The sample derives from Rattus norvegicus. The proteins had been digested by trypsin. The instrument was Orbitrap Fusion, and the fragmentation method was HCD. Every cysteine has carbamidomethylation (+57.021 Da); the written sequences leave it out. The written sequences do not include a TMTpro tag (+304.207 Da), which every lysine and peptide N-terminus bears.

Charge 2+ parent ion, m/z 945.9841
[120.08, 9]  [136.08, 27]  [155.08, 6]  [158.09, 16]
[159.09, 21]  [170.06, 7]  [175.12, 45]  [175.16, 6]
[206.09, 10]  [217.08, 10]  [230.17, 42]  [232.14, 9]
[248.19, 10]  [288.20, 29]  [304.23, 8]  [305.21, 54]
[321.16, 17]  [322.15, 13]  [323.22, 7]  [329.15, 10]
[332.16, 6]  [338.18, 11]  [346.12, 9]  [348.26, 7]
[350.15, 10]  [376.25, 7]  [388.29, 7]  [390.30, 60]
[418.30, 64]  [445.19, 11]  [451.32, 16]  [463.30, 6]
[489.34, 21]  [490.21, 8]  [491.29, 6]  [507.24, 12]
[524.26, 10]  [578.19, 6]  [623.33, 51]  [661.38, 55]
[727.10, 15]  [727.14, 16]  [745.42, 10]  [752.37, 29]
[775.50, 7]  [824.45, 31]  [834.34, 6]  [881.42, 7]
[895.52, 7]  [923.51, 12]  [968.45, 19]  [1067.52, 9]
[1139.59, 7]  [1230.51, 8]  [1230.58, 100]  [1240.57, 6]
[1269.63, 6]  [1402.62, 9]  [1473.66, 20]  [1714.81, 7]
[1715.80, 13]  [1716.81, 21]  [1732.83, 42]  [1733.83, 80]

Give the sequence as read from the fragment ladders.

Given a precursor m/z of 945.9841 and a charge of 2+, the neutral mass equals 1889.954 Da.

y series | from C-terminus | start H2O + H+ (19.018):
y1 175.12: +156.10 = R
y2 338.18: +163.06 = Y
y3 524.26: +186.08 = W
y4 623.33: +99.07 = V
y5 752.37: +129.04 = E
y6 881.42: +129.05 = E
y7 968.45: +87.03 = S
y8 1067.52: +99.07 = V
y9 1230.58: +163.06 = Y
y11 1402.62: +172.04 = a mass that would fit D + G
y12 1473.66: +71.04 = A
Mass difference, last y ion to MH+: 417.30 = L/I with the terminal +304.21

Start at 1.007 (a proton) and follow the b series from the N-terminus:
b1 418.30: +417.29 = L/I with the terminal +304.21
b2 489.34: +71.04 = A
b4 661.38: +172.04 = a mass that would fit D + G
b5 824.45: +163.07 = Y
b6 923.51: +99.06 = V
b8 1139.59: +216.08 = a mass that would fit D + T, or E + S

The steps fix LA[172.04 Da]YVSEEVWYR, where a mass stands for residues that they leave open. L = Leu or Ile.

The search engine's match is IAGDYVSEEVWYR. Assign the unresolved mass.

- GD: calculated 172.048, observed 172.04
Peptide mass: 1889.948 Da (calculated).

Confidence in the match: very high, 99%
Assigned peaks:
136.08 immonium Y
158.09 y1-17
159.09 immonium W
175.12 y1
217.08 internal SE
305.21 whole tag
321.16 y2-17
322.15 internal WY-28
338.18 y2
346.12 internal SEE
350.15 internal WY
390.30 a1
418.30 b1
445.19 internal VSEE
489.34 b2
507.24 y3-17
524.26 y3
623.33 y4
661.38 b4
752.37 y5
824.45 b5
881.42 y6
895.52 a6
923.51 b6
968.45 y7
1067.52 y8
1139.59 b8
1230.58 y9
1402.62 y11
1473.66 y12